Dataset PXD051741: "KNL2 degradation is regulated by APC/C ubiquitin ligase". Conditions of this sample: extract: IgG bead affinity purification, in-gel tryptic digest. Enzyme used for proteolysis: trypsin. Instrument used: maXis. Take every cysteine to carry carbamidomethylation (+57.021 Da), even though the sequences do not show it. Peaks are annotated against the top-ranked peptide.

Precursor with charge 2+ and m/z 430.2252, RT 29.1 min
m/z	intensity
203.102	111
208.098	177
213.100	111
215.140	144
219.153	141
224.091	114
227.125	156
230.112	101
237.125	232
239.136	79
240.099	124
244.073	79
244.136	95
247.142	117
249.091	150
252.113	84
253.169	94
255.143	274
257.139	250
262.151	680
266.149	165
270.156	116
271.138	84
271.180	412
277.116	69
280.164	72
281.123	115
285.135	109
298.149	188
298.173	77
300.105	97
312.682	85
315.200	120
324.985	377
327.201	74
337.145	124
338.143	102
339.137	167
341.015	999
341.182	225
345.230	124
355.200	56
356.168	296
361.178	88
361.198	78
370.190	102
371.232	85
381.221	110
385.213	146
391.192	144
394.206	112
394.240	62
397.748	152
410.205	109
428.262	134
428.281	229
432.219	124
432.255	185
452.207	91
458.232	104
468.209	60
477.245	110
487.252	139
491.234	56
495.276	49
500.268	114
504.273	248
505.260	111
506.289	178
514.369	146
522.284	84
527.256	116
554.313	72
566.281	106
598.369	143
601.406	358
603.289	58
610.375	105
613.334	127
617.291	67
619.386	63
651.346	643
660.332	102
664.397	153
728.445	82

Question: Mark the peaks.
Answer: y2 +SR 262.151; y3 +E 391.192; y4 +L 504.273; y5 +F 651.346; b3 +AHF 356.168; y2-H2O 244.136; y4-NH3 487.252

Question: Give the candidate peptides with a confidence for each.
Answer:
#1 AHFLESR (95%)

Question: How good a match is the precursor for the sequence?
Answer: Taking 430.2247 as the calculated m/z, the error equals +1.2 ppm.

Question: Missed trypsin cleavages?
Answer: Zero missed sites.

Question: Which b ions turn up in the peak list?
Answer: b3.